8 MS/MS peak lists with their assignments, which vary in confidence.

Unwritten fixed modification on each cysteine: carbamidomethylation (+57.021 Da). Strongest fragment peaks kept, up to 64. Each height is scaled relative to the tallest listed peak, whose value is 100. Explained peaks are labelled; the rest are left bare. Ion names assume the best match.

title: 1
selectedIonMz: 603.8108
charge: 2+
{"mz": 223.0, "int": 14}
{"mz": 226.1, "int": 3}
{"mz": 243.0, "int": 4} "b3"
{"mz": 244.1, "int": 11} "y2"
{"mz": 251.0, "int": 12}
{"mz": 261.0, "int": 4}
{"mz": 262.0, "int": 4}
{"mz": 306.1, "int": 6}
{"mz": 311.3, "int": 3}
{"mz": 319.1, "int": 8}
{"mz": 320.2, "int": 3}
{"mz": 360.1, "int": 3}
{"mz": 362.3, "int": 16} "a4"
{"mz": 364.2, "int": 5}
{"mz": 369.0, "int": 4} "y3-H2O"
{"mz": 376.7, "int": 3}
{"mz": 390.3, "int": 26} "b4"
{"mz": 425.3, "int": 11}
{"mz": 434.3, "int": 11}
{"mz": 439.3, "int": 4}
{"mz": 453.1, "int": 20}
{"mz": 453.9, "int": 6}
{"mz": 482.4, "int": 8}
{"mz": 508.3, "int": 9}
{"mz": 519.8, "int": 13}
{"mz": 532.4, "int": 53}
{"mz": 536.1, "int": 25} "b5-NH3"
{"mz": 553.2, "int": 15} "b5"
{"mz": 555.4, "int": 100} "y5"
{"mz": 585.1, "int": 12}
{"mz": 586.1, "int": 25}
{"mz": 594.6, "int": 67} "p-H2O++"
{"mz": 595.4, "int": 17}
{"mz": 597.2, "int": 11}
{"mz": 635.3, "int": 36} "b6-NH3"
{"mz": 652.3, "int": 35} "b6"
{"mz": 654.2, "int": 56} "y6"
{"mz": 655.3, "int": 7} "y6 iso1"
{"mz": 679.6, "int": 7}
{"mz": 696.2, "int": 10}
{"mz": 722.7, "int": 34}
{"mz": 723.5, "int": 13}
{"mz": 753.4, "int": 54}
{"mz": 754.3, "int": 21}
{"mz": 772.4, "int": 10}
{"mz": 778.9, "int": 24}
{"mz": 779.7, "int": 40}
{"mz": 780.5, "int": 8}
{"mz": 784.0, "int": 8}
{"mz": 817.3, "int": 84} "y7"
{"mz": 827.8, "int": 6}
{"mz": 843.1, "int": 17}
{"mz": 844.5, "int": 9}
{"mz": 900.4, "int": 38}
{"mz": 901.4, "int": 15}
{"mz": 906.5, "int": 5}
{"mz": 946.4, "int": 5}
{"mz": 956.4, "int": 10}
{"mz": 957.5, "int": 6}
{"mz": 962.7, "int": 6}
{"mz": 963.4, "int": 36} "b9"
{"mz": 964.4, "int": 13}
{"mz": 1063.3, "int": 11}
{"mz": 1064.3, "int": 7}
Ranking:
* AGNFYVPAE[Methyl]PK [0.90]
Precursor mass error: -0.9 ppm
Bonds covered: 5 of 10

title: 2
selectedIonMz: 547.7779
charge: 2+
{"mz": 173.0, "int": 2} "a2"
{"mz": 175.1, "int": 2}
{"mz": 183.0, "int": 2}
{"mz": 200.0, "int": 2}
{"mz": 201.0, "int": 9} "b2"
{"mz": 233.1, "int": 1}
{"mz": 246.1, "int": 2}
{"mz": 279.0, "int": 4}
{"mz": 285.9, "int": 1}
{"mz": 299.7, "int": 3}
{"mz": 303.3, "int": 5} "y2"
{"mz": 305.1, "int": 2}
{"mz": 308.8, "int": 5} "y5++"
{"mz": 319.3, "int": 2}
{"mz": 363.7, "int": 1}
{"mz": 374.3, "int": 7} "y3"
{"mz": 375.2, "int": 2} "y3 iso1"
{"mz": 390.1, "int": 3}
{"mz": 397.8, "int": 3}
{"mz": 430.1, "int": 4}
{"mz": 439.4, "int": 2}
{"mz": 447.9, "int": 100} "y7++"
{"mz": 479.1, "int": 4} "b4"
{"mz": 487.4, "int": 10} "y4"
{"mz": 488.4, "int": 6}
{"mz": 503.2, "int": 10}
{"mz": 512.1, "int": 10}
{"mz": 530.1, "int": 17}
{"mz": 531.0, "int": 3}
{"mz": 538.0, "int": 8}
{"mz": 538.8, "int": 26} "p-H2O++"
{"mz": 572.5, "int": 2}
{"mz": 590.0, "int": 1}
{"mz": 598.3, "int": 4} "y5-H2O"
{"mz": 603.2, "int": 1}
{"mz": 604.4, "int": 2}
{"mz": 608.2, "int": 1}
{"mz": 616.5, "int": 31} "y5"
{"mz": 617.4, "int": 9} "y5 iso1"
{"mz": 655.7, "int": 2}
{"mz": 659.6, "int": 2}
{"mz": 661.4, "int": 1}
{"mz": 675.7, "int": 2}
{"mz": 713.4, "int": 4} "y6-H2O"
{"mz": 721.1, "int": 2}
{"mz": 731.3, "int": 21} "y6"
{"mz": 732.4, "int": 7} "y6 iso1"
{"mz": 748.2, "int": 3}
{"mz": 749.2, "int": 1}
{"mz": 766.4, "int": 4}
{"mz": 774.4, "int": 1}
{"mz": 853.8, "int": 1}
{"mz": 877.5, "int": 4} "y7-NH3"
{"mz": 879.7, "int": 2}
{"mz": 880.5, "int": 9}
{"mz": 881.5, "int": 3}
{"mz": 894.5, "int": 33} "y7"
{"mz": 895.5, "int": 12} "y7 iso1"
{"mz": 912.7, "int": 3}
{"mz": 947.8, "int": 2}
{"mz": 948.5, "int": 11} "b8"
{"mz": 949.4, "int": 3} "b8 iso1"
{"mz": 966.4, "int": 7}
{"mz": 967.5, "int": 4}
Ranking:
* AQ[Deamidated]YDELARK [0.98]
Precursor mass error: +0.8 ppm
Bonds covered: 7 of 8

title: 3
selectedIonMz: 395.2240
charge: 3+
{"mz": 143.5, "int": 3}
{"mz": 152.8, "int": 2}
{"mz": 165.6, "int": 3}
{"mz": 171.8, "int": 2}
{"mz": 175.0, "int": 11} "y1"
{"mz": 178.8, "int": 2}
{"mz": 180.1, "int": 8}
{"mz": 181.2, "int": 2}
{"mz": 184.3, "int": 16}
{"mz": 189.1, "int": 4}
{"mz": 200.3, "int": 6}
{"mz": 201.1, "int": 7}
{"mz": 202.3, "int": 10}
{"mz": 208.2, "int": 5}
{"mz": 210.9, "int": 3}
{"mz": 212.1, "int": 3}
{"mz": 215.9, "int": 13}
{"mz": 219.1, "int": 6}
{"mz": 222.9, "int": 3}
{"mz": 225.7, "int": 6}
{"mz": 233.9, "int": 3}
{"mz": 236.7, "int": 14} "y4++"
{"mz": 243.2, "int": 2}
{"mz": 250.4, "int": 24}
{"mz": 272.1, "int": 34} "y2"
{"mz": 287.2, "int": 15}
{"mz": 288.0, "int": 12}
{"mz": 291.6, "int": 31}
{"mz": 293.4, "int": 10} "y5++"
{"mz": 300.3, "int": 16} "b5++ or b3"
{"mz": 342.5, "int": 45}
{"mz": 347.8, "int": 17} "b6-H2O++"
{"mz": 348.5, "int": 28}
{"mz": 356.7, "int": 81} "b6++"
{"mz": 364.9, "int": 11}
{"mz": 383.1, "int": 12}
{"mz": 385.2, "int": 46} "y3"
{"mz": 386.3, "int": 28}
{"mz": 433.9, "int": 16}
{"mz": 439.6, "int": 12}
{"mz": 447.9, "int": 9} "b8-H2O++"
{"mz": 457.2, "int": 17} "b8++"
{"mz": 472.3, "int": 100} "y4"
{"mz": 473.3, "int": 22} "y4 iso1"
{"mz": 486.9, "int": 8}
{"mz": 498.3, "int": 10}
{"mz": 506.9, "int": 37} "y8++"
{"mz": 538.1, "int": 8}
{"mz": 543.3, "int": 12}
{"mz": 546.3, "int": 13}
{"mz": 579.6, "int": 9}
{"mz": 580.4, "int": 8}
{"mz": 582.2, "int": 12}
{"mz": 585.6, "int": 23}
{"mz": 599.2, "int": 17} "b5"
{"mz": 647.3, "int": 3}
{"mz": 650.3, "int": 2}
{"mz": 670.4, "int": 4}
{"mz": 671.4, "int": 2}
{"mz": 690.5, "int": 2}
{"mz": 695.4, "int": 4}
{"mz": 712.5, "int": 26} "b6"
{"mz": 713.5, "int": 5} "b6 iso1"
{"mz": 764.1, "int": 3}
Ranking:
* GNKPW[Oxidation]ISLPR [0.50]
* GNKP[Oxidation]WISLPR [0.25]
Same sequence; the site is what is uncertain.

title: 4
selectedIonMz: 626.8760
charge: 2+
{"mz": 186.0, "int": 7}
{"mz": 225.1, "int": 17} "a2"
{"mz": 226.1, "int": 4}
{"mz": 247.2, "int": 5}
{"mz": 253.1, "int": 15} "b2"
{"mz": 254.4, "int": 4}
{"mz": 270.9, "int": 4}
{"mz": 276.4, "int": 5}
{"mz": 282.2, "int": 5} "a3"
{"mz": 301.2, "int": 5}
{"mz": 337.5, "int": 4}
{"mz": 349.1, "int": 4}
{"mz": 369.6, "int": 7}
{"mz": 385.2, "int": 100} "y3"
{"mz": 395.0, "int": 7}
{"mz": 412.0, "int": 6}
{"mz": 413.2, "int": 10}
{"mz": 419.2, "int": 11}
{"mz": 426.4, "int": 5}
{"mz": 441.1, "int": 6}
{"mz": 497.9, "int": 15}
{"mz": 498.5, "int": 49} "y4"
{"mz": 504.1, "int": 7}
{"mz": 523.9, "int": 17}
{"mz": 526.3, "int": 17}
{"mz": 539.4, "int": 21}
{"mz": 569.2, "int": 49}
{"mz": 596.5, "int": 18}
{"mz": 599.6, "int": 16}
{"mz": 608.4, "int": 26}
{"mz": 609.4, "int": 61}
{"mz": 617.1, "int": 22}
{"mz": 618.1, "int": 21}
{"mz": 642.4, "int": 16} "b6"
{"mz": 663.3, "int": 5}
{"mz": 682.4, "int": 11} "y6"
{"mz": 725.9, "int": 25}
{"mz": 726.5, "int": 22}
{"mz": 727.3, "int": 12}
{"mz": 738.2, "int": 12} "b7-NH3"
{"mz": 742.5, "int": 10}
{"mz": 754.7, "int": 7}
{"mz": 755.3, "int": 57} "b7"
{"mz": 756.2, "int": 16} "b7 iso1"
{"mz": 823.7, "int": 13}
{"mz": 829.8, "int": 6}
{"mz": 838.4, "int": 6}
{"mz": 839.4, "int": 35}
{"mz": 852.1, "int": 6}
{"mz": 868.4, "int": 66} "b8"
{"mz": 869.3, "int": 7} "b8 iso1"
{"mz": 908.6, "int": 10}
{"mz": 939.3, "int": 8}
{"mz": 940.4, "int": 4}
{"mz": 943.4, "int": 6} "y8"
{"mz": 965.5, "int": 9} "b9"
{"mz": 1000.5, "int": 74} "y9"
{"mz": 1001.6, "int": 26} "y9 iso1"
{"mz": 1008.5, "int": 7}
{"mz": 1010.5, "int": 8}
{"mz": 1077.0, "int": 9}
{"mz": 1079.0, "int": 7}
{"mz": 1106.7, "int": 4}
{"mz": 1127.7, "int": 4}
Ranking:
* [Delta:H(2)C(2)]-LIGNM[Oxidation]ALLPIR [0.85]
Precursor mass error: +0.1 ppm
Bonds covered: 7 of 10

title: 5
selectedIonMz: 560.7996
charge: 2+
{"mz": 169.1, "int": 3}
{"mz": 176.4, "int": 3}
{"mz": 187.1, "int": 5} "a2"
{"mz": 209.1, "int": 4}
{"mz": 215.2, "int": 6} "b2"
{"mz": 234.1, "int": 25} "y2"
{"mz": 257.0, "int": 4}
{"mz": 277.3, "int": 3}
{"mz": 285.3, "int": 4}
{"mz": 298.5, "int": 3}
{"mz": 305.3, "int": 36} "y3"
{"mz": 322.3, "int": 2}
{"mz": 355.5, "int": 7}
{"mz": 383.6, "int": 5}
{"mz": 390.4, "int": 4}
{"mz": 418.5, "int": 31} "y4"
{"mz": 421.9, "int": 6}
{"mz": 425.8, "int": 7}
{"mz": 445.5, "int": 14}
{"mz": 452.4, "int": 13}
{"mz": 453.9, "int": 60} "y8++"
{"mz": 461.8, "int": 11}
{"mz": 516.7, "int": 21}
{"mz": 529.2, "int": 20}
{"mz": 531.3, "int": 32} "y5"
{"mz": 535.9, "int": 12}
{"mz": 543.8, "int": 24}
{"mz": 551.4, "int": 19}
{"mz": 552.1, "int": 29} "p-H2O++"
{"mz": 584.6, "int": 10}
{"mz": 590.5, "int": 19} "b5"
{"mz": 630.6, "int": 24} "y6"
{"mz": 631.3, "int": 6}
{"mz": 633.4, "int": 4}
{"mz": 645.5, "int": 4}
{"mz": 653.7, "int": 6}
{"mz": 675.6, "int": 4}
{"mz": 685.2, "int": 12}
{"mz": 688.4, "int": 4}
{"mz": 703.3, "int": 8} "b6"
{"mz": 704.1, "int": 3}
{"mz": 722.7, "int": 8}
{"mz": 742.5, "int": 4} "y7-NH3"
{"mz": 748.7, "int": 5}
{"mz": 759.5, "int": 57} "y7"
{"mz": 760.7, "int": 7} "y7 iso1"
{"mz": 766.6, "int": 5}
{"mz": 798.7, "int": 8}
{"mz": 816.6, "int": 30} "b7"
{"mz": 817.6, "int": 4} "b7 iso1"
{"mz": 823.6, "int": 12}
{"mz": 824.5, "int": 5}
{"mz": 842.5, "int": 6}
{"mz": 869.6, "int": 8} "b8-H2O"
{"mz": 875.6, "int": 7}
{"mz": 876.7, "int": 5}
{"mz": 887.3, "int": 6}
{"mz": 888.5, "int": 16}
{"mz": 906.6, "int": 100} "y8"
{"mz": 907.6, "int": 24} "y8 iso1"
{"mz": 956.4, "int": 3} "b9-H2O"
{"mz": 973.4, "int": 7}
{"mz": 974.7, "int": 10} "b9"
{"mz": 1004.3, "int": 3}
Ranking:
* AE[Methyl]M[Oxidation]EVLLASK [0.90]
Precursor mass error: +0.1 ppm
Bonds covered: 8 of 9

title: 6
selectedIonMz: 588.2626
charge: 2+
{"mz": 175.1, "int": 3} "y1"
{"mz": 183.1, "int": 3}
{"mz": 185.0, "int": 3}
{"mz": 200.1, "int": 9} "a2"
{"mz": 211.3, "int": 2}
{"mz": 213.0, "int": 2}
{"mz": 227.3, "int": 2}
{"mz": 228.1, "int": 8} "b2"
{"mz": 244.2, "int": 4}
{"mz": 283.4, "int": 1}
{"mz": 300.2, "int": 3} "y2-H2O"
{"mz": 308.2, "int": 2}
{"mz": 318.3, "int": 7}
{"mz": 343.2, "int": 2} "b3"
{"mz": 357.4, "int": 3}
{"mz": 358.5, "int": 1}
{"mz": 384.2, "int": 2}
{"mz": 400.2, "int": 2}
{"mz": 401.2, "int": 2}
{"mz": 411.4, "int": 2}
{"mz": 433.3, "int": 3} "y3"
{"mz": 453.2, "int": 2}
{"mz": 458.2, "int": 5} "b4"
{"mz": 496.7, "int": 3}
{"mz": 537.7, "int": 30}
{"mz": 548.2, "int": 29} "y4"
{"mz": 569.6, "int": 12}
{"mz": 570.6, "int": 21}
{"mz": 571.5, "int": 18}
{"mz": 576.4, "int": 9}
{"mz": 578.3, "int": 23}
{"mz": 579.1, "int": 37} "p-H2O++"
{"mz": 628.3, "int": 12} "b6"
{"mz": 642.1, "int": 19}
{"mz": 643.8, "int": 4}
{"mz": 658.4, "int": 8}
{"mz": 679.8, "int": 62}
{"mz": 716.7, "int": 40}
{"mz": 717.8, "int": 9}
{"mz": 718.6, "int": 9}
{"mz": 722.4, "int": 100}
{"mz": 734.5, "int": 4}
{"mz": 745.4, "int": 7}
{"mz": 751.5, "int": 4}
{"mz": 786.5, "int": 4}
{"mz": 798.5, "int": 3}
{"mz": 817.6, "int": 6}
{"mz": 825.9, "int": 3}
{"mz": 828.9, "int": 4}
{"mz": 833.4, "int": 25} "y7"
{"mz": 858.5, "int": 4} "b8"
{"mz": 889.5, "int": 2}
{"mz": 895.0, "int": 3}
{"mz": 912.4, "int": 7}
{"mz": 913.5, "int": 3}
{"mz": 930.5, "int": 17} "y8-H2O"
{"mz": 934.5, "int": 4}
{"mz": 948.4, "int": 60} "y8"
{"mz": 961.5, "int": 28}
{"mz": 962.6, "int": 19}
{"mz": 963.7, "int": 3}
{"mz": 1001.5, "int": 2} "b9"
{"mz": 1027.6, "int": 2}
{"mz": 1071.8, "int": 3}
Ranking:
* NLDDGIDDE[Methyl]R [0.90]
Precursor mass error: +0.4 ppm
Bonds covered: 7 of 9

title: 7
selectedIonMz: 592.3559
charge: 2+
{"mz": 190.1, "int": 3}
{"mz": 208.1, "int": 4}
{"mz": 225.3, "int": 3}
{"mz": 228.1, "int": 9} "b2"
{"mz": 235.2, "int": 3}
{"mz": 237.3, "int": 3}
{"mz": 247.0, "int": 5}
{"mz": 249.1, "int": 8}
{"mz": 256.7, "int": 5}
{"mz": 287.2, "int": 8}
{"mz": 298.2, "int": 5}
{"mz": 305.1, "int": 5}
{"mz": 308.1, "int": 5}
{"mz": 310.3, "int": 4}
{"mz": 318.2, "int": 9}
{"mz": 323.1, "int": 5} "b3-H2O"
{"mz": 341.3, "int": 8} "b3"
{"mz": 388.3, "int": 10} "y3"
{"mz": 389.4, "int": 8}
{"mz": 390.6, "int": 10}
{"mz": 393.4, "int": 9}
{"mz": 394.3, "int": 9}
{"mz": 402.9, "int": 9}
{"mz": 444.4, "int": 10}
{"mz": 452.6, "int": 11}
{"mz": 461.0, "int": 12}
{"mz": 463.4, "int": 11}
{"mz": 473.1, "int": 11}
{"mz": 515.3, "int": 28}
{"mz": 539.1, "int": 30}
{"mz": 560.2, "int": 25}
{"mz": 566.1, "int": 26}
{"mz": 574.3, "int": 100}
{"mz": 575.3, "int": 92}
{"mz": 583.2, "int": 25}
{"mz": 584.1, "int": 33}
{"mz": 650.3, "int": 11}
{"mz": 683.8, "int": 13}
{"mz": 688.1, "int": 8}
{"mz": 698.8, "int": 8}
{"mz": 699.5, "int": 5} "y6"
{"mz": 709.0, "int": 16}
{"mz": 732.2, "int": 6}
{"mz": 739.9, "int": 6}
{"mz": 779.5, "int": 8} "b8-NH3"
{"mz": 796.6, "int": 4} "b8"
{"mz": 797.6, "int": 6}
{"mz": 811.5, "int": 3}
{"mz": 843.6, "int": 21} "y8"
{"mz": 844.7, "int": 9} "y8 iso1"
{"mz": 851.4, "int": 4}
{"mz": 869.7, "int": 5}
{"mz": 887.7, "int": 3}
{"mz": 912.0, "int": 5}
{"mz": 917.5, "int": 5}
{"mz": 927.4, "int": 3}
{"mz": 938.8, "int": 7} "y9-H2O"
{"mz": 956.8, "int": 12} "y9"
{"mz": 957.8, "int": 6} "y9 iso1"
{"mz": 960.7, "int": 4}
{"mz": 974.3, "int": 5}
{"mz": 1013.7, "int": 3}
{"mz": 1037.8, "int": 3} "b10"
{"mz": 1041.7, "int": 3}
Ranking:
* [Delta:H(2)C(2)]-SNLGSVVLQLK [0.85]
Precursor mass error: +0.0 ppm
Bonds covered: 5 of 10

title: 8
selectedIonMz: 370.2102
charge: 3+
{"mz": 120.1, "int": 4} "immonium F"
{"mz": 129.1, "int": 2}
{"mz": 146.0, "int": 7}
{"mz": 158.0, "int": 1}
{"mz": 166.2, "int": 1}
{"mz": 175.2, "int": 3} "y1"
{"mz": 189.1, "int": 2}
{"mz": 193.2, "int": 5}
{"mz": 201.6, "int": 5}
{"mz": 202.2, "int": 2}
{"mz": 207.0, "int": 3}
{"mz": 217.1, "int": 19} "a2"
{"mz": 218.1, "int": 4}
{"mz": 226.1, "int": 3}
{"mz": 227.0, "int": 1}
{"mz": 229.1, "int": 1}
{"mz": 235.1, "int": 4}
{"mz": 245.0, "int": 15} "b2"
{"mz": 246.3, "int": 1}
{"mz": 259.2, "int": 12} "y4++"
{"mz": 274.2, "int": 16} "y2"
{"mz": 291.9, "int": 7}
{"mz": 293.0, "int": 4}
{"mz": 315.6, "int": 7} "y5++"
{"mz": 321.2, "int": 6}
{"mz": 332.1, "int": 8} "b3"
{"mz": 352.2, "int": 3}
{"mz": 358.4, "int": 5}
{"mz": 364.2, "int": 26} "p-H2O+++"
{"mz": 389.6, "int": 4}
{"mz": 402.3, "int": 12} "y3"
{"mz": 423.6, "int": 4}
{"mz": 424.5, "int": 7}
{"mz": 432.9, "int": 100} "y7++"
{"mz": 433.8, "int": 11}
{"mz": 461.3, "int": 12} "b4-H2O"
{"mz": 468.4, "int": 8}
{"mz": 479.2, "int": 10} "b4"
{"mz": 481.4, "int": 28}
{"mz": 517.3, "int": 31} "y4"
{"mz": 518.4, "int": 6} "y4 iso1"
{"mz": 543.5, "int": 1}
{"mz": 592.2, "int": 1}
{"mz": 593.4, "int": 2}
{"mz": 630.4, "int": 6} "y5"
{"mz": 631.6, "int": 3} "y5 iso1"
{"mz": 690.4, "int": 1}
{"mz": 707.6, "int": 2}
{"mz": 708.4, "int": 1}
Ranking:
* [Delta:H(2)C(2)]-FASFIDKVR [0.85]
Precursor mass error: +1.0 ppm
Bonds covered: 7 of 8

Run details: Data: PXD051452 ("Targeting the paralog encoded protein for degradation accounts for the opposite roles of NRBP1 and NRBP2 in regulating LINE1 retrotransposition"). Source organism: Homo sapiens. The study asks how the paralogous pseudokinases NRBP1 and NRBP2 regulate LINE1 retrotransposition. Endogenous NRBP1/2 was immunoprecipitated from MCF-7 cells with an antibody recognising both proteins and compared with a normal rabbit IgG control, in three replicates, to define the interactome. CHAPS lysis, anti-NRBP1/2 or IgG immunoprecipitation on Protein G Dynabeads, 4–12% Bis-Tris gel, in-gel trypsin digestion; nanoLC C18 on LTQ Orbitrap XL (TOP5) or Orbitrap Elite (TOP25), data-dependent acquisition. The proteins were cleaved with trypsin. Low-resolution MS/MS; allow 0.5 m/z on fragment masses.